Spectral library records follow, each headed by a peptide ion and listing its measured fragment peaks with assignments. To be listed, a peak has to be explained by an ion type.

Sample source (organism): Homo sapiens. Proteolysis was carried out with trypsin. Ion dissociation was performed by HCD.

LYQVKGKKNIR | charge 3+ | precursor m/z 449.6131
```text
101.071 18.40 imm. Q
112.087 3.97 imm. R-NH3
136.075 100.00 imm. Y
158.092 4.76 y1-NH3+
175.119 24.37 y1+
249.159 57.40 a2+
277.155 9.19 b2+
358.228 17.62 y6++
402.245 11.31 y3+
411.920 11.68 y10+++
422.279 19.41 y7++
471.816 26.02 y8++
527.332 82.16 y9-NH3++
530.340 12.69 y4+
535.843 22.48 y9++
617.377 62.84 y10++
715.458 39.90 y6+
843.550 25.09 y7+
942.622 9.90 y8+
```
ID confidence: 0.99

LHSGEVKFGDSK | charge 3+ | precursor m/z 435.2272
```text
110.072 41.02 imm. H
120.081 14.69 imm. F
129.103 96.48 y1-H2O+
130.087 13.40 y1-NH3+
147.113 18.43 y1+
216.136 15.62 y2-H2O+
223.156 15.97 a2+
225.098 9.59 HS internal
228.171 4.58 VK internal
234.145 100.00 y2+
251.151 69.04 b2+
274.104 16.06 SGE internal
338.185 7.87 b3+
390.717 8.75 y7++
397.531 20.09 y11+++
397.867 21.18 y11+++ iso1
406.192 14.79 y4+
411.163 10.24 HSGE internal
448.220 8.99 KFGD internal
506.239 4.42 b5-H2O+
518.254 4.04 y10-H2O++
524.248 22.57 b5+
527.266 32.98 y10++
535.252 4.32 y5-H2O+
535.770 10.17 b10++
536.268 10.52 b10++ iso1
553.262 61.91 y5+
586.788 9.50 y11-H2O++
595.796 16.83 y11++
605.306 10.06 b6-H2O+
623.316 12.87 b6+
681.357 12.92 y6+
780.432 4.87 y7+
```
ID confidence: 0.99

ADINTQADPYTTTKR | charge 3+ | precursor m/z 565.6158
```text
136.075 23.94 imm. Y
159.076 13.38 a2+
175.119 27.78 y1+
187.071 18.35 b2+
200.103 4.31 QA internal
216.097 6.38 NT internal
228.134 16.83 IN internal
230.113 17.49 TQ internal
300.155 4.24 b3+
344.156 4.66 NTQ internal
416.176 10.66 TQAD internal
433.739 38.65 y7++
505.306 16.99 y4+
581.797 8.03 y10-H2O++
606.357 38.79 y5+
641.325 19.34 y11++
689.340 4.88 y12-H2O++
689.834 17.70 y12-NH3++
698.352 18.12 y12++
754.881 4.27 y13++
769.413 16.89 y6+
866.470 100.00 y7+
981.491 23.18 y8+
1052.534 30.47 y9+
```
ID confidence: 0.99

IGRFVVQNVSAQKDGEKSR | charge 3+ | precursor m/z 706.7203
```text
101.071 38.84 imm. Q
102.055 13.97 imm. E
120.081 42.03 imm. F
175.119 49.86 y1+
187.108 27.05 VS internal
200.103 11.64 AQ internal
243.109 10.24 QN internal
315.168 25.54 GEK internal
327.217 10.73 b3+
390.248 31.89 y3+
449.250 13.60 b8-NH3++
457.762 61.67 b8++
465.740 8.16 y8-NH3++
542.307 13.03 b10-NH3++
553.288 26.22 y10++
573.353 12.79 b5+
576.307 59.28 y5+
577.323 8.14 b11-H2O++
672.423 26.38 b6+
691.337 65.38 y6+
700.718 56.09 precursor-H2O+++
701.044 100.00 precursor-NH3+++
800.475 38.64 b7+
819.431 45.96 y7+
896.463 8.69 y16++
914.518 38.30 b8+
929.488 28.32 y8-H2O+
947.500 27.66 y8+
1013.575 25.63 b9+
1018.529 27.73 y9+
1105.559 68.45 y10+
1299.720 10.43 b12+
```
ID confidence: 0.99